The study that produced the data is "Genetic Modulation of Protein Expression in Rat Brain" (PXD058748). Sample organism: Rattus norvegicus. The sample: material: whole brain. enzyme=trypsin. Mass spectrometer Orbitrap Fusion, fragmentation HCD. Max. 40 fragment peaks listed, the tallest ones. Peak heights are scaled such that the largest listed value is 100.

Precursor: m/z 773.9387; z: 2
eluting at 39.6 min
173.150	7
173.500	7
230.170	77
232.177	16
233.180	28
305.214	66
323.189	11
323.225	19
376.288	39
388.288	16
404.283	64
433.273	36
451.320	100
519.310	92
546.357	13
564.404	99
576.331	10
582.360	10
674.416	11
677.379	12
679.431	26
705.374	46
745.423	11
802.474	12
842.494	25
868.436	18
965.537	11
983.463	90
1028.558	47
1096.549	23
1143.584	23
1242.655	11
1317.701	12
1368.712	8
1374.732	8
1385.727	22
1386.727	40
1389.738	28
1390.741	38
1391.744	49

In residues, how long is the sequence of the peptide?
A total of 8 residues.

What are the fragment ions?
451.32 y1, 564.40 y2, 679.43 y3, 842.49 y4, 1028.56 y6, 1143.58 y7, 404.28 b1, 519.31 b2, 576.33 b3, 705.37 b4, 868.44 b5, 983.46 b6, 1096.55 b7, 376.29 a1, 677.38 a4, 305.21 cleaved tag

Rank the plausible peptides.
[TMTpro]-VDGEYDLK[TMTpro] (highly likely)
Likely interfering peptide: [TMTpro]-QIQQYMK[TMTpro] (2+), giving 546.36 b2, 582.36 y2, 674.42 b3, 745.42 y3, 802.47 b4, 965.54 b5